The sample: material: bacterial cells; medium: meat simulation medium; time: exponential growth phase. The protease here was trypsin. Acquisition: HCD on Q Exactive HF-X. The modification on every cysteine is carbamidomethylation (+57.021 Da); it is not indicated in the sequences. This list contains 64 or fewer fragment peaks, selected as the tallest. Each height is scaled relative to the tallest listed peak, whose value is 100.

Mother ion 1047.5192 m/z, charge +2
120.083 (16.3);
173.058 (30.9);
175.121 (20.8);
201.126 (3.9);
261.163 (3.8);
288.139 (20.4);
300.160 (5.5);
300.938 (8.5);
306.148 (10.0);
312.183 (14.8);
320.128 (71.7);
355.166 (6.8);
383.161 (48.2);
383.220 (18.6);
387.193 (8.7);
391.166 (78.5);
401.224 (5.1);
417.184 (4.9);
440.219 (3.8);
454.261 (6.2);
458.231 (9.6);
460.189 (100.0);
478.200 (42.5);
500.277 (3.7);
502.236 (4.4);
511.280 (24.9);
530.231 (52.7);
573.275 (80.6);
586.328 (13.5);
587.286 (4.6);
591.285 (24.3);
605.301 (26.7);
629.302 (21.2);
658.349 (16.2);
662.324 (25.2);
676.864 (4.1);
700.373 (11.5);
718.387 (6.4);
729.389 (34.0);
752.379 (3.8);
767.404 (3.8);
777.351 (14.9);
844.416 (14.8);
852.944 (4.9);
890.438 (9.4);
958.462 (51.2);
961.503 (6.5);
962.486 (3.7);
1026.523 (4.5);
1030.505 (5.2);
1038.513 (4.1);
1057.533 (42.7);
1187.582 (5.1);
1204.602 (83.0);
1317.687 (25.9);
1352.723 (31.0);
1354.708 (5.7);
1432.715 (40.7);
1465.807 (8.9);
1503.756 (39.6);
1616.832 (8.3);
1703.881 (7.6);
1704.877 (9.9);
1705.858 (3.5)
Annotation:
  175.121 y1 +R
  312.183 y2 +H
  383.220 y3 +A
  454.261 y4 +A
  511.280 y5 +G
  658.349 y6 +F
  729.389 y7 +A
  844.416 y8 +D
  958.462 y9 +N
  1057.533 y10 +V
  1204.602 y11 +F
  1317.687 y12 +I
  1432.715 y13 +D
  1503.756 y14 +A
  752.379 y14++
  1616.832 y15 +L
  1703.881 y16 +S
  961.503 y18++ +FA
  173.058 b1 +(carb)-E
  320.128 b2 +F
  391.166 b3 +A
  478.200 b4 +S
  591.285 b5 +L
  662.324 b6 +A
  777.351 b7 +D
  890.438 b8 +I
  1187.582 y11-NH3
  460.189 b4-H2O
  573.275 b5-H2O
  1038.513 prec-H2O++
  201.126 int. SL
  261.163 int. IF
  288.139 int. FAS-H2O
  300.160 int. LAD
  306.148 int. FAS
  387.193 int. SLAD
  120.083 imm. F
  1704.877 y16 M+1
Hits:
1) (carb)-EFASLADIFVNDAFGAAHR (prob. 90%)
Modifications: carbamylation on the N-terminus; Chemical formula: C94H136N26O29; Precursor error: +13.0 ppm; Cleavages seen: 18 of 18; Protein: Phosphoglycerate kinase (pgk, A0A1D2KJJ8); Protein positions: 133-151; Observed mass: 2093.024 Da; Residues whose order the peaks leave open: none